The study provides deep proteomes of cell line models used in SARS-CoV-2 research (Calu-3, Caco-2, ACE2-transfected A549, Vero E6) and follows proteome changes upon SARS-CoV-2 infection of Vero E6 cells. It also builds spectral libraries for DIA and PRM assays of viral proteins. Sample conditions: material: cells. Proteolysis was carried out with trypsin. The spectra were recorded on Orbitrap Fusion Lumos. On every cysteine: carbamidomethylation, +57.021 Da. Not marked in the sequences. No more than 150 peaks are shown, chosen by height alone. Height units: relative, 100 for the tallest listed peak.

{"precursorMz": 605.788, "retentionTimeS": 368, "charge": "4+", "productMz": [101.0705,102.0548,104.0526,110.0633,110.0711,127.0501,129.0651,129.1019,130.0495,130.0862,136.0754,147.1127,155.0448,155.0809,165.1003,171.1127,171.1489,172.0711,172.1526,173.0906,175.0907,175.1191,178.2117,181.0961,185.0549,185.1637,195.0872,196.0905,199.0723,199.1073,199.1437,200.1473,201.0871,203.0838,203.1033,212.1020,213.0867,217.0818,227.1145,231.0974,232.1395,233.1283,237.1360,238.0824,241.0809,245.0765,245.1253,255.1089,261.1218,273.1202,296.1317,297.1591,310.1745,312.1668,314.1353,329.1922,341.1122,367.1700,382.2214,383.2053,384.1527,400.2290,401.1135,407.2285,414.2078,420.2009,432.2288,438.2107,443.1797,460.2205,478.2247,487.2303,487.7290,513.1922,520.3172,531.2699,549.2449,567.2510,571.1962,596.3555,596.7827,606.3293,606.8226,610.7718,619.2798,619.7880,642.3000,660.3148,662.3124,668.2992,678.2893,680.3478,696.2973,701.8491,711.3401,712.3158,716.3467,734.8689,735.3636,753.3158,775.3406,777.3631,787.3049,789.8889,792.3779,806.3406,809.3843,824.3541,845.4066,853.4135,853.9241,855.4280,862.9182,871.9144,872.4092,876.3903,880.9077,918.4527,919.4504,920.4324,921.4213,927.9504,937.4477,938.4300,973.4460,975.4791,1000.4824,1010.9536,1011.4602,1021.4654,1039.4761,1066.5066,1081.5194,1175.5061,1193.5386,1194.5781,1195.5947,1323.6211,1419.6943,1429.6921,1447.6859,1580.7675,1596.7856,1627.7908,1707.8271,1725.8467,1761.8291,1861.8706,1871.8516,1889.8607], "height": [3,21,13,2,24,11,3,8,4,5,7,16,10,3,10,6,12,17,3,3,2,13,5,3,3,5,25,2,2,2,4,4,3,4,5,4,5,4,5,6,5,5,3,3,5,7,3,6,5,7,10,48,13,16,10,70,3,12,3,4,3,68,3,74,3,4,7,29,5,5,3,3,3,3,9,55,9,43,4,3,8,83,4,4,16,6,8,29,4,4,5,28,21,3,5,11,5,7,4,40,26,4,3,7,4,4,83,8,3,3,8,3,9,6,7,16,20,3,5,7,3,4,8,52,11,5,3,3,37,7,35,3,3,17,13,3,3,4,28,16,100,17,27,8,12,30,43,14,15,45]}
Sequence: HGTAAEEGAQERPLPTDEMAPGR
Assignment confidence: 99%
Close rivals: -
Mods: none
Theoretical neutral mass: 2419.1186 Da
Matched intensity: 53%
Cleavages seen: 19 of 22
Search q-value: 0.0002
Precursor neutral mass: 2419.123 Da
Explained peaks:
y1	175.1191
y2	232.1395
y3	329.1922
y3 2+	165.1003
y4	400.2290
y5	531.2699
y6	660.3148
y7	775.3406
y8	876.3903
y9	973.4460
y9 2+	487.2303
y13 2+	734.8689
y14	1596.7856
y16 2+	862.9182
b2	195.0872
b3	296.1317
b4	367.1700
b5	438.2107
b6	567.2510
b7	696.2973
b8	753.3158
b9	824.3541
b12 2+	619.2798
b14	1447.6859
b17 2+	880.9077
b18	1889.8607
b19 2+	1010.9536
y3-NH3	312.1668
y4-H2O	382.2214
y4-NH3	383.2053
y6-H2O	642.3000
y9-H2O 2+	478.2247
y14-H2O 2+	789.8889
y16-NH3	1707.8271
y16-H2O 2+	853.9241
y17-H2O 2+	918.4527
b5-H2O	420.2009
b6-H2O	549.2449
b7-H2O	678.2893
b9-H2O	806.3406
b12-NH3 2+	610.7718
b14-H2O	1429.6921
b16-H2O	1627.7908
b17-H2O 2+	871.9144
b18-H2O	1871.8516
a7	668.2992
a14	1419.6943
a18	1861.8706
int(GA)	129.0651
int(PG)	155.0809
int(PT-CO)	171.1127
int(TA)	173.0906
int(MA-CO)	175.0907
int(PT-H2O)	181.0961
int(TD-H2O)	199.0723
int(PT)	199.1073
int(AE)	201.0871
int(MA)	203.0838
int(TD)	217.0818
int(DE)	245.0765
int(PTD)	314.1353
int(QER)	414.2078
int(PTDE)	443.1797
imm. Q	101.0705
imm. E	102.0548
imm. M	104.0526
imm. H	110.0711
b2 isotope	196.0905
y9 2+ isotope	487.7290
b17-H2O 2+ isotope	872.4092